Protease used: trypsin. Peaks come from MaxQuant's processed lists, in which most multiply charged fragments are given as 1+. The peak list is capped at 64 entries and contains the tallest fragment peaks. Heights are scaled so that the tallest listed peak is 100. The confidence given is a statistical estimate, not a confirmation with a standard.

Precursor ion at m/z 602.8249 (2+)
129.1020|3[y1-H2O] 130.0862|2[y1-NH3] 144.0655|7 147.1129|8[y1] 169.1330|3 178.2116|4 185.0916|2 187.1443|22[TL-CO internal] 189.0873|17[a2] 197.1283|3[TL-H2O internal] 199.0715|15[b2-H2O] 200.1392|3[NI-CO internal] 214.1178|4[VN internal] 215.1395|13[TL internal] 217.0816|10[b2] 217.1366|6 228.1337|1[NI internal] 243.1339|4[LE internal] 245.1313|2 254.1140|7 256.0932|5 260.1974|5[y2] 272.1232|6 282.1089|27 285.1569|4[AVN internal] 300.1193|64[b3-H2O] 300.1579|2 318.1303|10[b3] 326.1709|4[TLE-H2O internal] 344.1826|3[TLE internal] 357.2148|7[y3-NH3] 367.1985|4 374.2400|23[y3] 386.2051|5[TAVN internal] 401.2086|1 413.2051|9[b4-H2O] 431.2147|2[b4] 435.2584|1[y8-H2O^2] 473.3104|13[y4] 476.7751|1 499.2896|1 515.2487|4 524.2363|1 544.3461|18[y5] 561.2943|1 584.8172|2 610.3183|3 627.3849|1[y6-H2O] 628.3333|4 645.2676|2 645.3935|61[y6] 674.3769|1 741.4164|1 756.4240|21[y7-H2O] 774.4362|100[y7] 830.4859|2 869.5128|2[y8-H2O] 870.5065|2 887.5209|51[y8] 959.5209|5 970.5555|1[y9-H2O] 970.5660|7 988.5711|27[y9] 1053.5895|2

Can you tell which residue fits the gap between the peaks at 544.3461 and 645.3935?
The two peaks differ by 101.0474; this matches threonine (T), residue mass 101.0477.

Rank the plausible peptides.
#1 DTTLETAVNIK (confident, 99%)

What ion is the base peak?
Ion y7 is the peak at m/z 774.4362: the last 7 residues (ETAVNIK), charge 1+.

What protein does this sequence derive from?
ATP-dependent helicase brm (LOC118262304, A0A2H1W267, Spodoptera frugiperda), residues 566 to 576; number of other genes with the same peptide: 1.

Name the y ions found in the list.
y1, y2, y3, y4, y5, y6, y7, y8 and y9.

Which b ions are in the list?
b2, b3 and b4.